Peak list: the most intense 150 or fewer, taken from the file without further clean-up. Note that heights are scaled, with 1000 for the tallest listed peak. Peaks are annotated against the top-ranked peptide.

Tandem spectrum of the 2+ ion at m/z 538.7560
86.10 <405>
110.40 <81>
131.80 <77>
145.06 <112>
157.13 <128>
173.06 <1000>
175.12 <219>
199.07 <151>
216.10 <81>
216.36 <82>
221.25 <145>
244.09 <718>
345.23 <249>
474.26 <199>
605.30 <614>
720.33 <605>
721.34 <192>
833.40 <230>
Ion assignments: Imm-L/I (86.10) | a(2) (145.06) | b(2) (173.06) | y(1) (175.12) | a(3) (216.10) | b(3) (244.09) | y(3) (345.23) | y(4) (474.26) | y(5) (605.30) | y(6) (720.33) | y(6) isotope (721.34) | y(7) (833.40)
ID: DGALDMEGLR [99%]
Molecular formula: C43H73N13O17S; Theoretical neutral mass: 1075.4968 Da; Precursor error: +0.6 ppm; Protein: Cysteine desulfurase (sufS, A0A0H2ZPW5); Order not fixed by the main ion series: D1-G2, G8-L9

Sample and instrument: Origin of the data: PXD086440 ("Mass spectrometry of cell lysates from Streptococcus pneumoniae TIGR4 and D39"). Species listed for the study: Streptococcus pneumoniae TIGR4 and Streptococcus pneumoniae D39. Experimental condition: strain: D39; genotype: wild type; material: cell lysate; extract: size-exclusion fractions 4-5, >10 kDa, SDS-PAGE band. Protein digestion was performed with trypsin. MS/MS acquired on Q Exactive HF.